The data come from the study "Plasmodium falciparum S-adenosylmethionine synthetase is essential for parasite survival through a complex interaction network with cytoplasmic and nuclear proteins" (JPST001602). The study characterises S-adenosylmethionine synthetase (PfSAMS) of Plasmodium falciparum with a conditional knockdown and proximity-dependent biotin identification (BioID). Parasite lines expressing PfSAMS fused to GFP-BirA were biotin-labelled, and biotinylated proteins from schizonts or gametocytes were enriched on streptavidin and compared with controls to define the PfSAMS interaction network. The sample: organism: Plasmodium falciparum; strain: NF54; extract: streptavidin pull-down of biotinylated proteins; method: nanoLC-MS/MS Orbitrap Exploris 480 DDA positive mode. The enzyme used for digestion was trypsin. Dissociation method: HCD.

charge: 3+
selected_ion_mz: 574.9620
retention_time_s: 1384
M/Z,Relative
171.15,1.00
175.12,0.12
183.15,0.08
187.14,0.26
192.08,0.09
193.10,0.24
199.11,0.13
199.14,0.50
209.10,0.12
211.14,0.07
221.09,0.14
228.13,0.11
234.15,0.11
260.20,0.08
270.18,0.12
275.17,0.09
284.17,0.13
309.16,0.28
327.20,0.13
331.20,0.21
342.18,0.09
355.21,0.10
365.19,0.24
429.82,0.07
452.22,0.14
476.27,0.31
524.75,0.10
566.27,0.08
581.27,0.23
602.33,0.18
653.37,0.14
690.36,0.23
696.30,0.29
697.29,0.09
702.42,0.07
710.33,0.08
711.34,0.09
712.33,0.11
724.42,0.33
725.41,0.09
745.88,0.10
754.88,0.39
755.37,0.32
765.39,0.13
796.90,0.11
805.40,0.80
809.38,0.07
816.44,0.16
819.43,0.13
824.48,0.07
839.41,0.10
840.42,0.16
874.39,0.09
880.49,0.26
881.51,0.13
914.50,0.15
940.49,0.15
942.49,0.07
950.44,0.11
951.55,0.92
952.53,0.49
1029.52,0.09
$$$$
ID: ITELRTEAIDEYNR (firm)
Chemical formula: C73H119N21O27 | Intensity explained: 23% | Neutral mass: 1721.864 Da | Order not fixed by the main ion series: L4-A8, Y12-N13
Fragment ions:
- y1 +R, 175.12
- y3 +YN, 452.22
- y4 +E, 581.27
- y5 +D, 696.30
- y6 +I, 809.38
- y11^2, 690.36
- y12^2 +E, 754.88
- y13^2 +T, 805.40
- b8, 914.50
- y13-NH3^2, 796.90
- a2, 187.14
Probable second peptide in the scan: VVAGVANALAHK, charge 2, m/z 575.34; its peaks: b2 199.14, b3 270.18, y2 284.17, b4 327.20, y3 355.21, y6 653.37, y7 724.42